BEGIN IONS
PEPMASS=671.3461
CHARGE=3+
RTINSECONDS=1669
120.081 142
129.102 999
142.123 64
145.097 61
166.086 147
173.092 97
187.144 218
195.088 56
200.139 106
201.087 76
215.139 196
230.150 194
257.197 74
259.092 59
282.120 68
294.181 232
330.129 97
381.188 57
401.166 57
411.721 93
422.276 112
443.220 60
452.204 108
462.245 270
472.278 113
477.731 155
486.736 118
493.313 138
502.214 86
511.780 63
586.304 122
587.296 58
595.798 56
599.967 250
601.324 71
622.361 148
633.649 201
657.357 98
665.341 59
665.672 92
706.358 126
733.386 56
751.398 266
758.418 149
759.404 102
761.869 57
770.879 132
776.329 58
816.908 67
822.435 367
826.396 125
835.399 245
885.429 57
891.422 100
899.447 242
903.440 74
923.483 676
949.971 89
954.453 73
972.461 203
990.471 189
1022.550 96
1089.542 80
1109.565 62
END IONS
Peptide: ITKEEASGSSVTAEEAKKF (confidence 99%)
PTMs: none
Formula: C86H142N22O33
Calculated monoisotopic mass: 2011.0110 Da
Precursor error: +2.7 ppm
Share of listed intensity explained: 73%
Bond coverage: 15 of 18
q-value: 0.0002
Neutral mass: 2011.016 Da
Order taken from the database: A6-S9
Fragment annotation: 166.086 = y1; 294.181 = y2; 422.276 = y3; 493.313 = y4; 622.361 = y5; 751.398 = y6; 822.435 = y7; 411.721 = y7++; 923.483 = y8; 462.245 = y8++; 1022.550 = y9; 511.780 = y9++; 706.358 = y14++; 770.879 = y15++; 835.399 = y16++; 899.447 = y17++; 599.967 = y17+++; 949.971 = y18++; 633.649 = y18+++; 215.139 = b2; 472.278 = b4; 601.324 = b5; 903.440 = b9; 990.471 = b10; 1089.542 = b11; 595.798 = b12++; 733.386 = y6-H2O; 761.869 = y15-H2O++; 826.396 = y16-H2O++; 885.429 = b9-H2O; 443.220 = b9-H2O++; 972.461 = b10-H2O; 486.736 = b10-H2O++; 187.144 = a2; 665.341 = parent-H2O+++; 665.672 = parent-NH3+++; 145.097 = int(TA-CO); 173.092 = int(TA); 200.139 = int(AK); 201.087 = int(EA); 230.150 = int(TK); 257.197 = int(KK); 259.092 = int(EE); 330.129 = int(EEA); 401.166 = int(AEEA); 120.081 = imm F

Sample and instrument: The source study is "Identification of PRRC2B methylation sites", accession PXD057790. The analysed material came from Homo sapiens. Sample details: strain: HEK 293T; extract: chymotrypsin digest. The digestion used chymotrypsin. Run on Q Exactive, fragmented with HCD.